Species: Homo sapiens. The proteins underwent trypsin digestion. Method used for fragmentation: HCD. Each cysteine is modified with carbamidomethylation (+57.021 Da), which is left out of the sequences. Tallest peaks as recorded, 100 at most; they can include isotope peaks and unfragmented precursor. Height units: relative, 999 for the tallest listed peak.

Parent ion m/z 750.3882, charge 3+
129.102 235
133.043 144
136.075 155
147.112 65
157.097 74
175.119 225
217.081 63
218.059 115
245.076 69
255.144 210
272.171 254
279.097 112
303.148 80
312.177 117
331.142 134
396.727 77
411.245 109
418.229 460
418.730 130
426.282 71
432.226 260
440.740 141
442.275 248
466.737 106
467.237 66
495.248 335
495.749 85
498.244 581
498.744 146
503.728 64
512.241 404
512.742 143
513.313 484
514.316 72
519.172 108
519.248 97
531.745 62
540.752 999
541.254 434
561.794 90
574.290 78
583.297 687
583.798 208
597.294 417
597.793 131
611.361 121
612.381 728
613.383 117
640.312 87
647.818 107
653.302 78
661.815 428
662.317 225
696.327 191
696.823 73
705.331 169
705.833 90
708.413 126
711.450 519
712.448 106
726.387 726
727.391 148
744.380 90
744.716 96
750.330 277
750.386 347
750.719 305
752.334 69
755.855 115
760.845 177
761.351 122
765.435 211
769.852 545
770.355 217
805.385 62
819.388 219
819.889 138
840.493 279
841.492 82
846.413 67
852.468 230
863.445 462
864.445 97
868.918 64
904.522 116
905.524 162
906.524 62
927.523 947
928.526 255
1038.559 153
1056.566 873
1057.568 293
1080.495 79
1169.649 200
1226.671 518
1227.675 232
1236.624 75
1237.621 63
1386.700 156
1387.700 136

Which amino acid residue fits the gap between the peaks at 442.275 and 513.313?
That is a gap of 71.038, so it matches alanine (A) (residue mass 71.037).

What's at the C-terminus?
R, arginine.

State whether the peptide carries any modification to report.
Yes. Modification list: carbamylation on the N-terminus.

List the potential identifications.
(carb)-ILRGQDHCGIESEVVAGIPR
Chance of being right: 0.99

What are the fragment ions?
175.119 [y1], 272.171 [y2], 442.275 [y4], 513.313 [y5], 612.381 [y6], 711.450 [y7], 840.493 [y8], 927.523 [y9], 1056.566 [y10], 1169.649 [y11], 1226.671 [y12], 1386.700 [y13], 157.097 [b1], 426.282 [b3], 611.361 [b5], 726.387 [b6], 863.445 [b7], 432.226 [b7++], 512.241 [b8++], 1080.495 [b9], 540.752 [b9++], 597.294 [b10++], 661.815 [b11++], 705.331 [b12++], 769.852 [b13++], 819.388 [b14++], 868.918 [b15++], 255.144 [y2-NH3], 1038.559 [y10-H2O], 846.413 [b7-NH3], 503.728 [b8-NH3++], 531.745 [b9-H2O++], 653.302 [b11-NH3++], 696.327 [b12-H2O++], 760.845 [b13-H2O++], 129.102 [a1], 744.380 [parent-H2O+++], 750.386 [parent+++], 217.081 [int ES], 218.059 [int CG], 331.142 [int CGI], 133.043 [imm C(cam)], 512.742 [b8++ 13C], 514.316 [y5 13C], 541.254 [b9++ 13C], 597.793 [b10++ 13C], 613.383 [y6 13C], 662.317 [b11++ 13C], 696.823 [b12-H2O++ 13C], 705.833 [b12++ 13C], 712.448 [y7 13C], 727.391 [b6 13C], 744.716 [parent-H2O+++ 13C], 750.719 [parent+++ 13C], 761.351 [b13-H2O++ 13C], 770.355 [b13++ 13C], 819.889 [b14++ 13C], 841.492 [y8 13C], 864.445 [b7 13C], 928.526 [y9 13C], 1057.568 [y10 13C], 1227.675 [y12 13C], 1387.700 [y13 13C]

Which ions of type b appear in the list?
b1, b3, b5, b6, b7, b8, b9, b10, b11, b12, b13, b14 and b15.

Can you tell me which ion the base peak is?
mz=540.752; ion=b9++; description=the first 9 residues (ILRGQDHCG), charge 2+

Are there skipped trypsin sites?
1: after R3.

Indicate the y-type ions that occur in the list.
y1, y2, y4, y5, y6, y7, y8, y9, y10, y11, y12 and y13.